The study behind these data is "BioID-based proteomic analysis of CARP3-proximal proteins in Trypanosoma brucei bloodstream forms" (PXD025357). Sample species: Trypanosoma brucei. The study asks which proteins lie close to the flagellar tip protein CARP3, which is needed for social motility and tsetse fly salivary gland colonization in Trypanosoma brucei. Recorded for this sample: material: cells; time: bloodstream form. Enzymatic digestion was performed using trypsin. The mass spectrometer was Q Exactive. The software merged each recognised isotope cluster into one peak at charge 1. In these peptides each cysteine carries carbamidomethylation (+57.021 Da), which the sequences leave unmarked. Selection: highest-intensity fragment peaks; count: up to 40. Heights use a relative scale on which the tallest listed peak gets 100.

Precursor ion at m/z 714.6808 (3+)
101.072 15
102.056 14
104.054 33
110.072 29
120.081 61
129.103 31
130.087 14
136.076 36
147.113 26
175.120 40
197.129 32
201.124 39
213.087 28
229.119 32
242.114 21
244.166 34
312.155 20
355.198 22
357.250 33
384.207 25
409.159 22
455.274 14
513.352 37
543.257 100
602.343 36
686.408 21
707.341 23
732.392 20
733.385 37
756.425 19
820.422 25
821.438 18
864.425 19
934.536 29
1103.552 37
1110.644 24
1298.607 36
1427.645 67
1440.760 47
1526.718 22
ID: MQHLEQQAENILNELGM(ox)K (uncertain)
Precursor neutral mass: 2141.021 Da
Matched peaks:
* 147.113 = y1
* 707.341 = y6
* 820.422 = y7
* 129.103 = y1-18
* 130.087 = y1-17
* 756.425 = y7-64
* 864.425 = y15-18(2+)
* 101.072 = imm. Q
* 102.056 = imm. E
* 104.054 = imm. M
* 110.072 = imm. H